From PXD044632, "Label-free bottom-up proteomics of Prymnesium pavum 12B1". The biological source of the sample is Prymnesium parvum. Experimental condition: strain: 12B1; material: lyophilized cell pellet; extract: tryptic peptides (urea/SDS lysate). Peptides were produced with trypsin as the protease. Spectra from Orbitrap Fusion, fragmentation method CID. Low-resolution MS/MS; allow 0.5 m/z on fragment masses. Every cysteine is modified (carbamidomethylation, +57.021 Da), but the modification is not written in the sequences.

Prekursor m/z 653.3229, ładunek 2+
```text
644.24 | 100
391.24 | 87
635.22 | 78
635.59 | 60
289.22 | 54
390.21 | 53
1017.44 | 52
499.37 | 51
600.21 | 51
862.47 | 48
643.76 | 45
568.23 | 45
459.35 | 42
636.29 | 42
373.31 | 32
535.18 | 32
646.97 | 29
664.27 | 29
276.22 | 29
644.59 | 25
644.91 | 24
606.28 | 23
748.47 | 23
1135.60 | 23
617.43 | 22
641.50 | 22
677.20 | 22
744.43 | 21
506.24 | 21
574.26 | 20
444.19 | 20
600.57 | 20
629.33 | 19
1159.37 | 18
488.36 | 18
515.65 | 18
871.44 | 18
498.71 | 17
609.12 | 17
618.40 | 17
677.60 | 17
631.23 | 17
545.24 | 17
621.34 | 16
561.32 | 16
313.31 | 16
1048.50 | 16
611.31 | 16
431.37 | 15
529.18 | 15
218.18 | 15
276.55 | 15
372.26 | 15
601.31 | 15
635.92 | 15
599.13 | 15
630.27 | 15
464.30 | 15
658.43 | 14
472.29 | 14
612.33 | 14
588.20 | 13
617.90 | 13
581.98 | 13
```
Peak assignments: 218.18 = y2; 289.22 = y3; 373.31 = b4; 444.19 = b5; 459.35 = y5; 568.23 = y12 2+; 606.28 = y6; 611.31 = b7-H2O; 617.90 = y13 2+; 629.33 = b7; 644.24 = prec-H2O 2+; 748.47 = y8; 862.47 = y9; 1017.44 = b11; 1048.50 = y11; 1135.60 = y12
Best match: AVSDANAAM(ox)GIAAK
How sure: secure
Molecular formula: C53H92N16O20S
Error: -6.3 ppm
Matched intensity: 31%
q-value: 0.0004
From protein: ABC transporter domain-containing protein (AB1Y20_022863, A0AB34JEY9)
Taxon: Prymnesium parvum
Precursor neutral mass: 1304.631 Da